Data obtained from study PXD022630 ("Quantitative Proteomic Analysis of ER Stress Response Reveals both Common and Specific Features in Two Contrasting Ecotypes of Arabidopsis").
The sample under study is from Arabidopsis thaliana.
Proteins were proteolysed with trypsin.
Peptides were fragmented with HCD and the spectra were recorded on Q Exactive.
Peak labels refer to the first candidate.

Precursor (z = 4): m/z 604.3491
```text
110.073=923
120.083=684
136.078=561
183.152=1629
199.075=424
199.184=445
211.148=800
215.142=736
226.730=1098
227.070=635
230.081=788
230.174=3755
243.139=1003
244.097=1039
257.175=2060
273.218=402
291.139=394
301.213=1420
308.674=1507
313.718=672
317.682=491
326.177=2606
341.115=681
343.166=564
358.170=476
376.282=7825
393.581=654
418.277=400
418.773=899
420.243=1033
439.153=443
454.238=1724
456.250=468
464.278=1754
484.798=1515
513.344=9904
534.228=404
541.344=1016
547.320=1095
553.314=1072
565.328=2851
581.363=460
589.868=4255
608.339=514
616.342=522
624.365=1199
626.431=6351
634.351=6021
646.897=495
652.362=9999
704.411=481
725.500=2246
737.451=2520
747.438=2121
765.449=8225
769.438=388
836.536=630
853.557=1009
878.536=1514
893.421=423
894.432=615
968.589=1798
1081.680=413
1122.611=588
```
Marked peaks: 110.07 -> immonium H; 136.08 -> immonium Y; 183.15 -> int. PL-CO; 211.15 -> int. PL; 215.14 -> int. LE-CO; 230.08 -> int. DN; 230.17 -> cleaved tag; 243.14 -> int. LE; 244.10 -> int. DQ; 257.18 -> y(2)²⁺; 273.22 -> a(1); 301.21 -> b(1); 313.72 -> y(3)²⁺; 326.18 -> int. PLD; 343.17 -> int. DQV; 358.17 -> int. LED; 376.28 -> y(1); 393.58 -> y(8)³⁺; 418.77 -> y(5)-NH3²⁺; 454.24 -> int. PLDQ; 456.25 -> int. LDQV; 464.28 -> b(2); 484.80 -> y(6)²⁺; 513.34 -> y(2); 541.34 -> y(7)²⁺; 547.32 -> b(3)-H2O; 553.31 -> int. PLDQV; 565.33 -> b(3); 589.87 -> y(8)²⁺; 624.37 -> a(4); 626.43 -> y(3); 634.35 -> b(4)-H2O; 646.90 -> y(9)²⁺; 652.36 -> b(4); 704.41 -> y(10)²⁺; 725.50 -> y(4); 737.45 -> a(5); 747.44 -> b(5)-H2O; 765.45 -> b(5); 836.54 -> y(5)-NH3; 853.56 -> y(5); 878.54 -> b(6); 968.59 -> y(6); 1081.68 -> y(7); 1122.61 -> b(8)
Best hit: (+229.16)-AYTSLLEDNPLDQVIHK(+229.16) - secure, 99%
Elemental formula: C103[13C]8H178N24[15N]2O33
Precursor mass error: +17.1 ppm
Share of listed intensity explained: 90%
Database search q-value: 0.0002
Order not fixed by the main ion series: none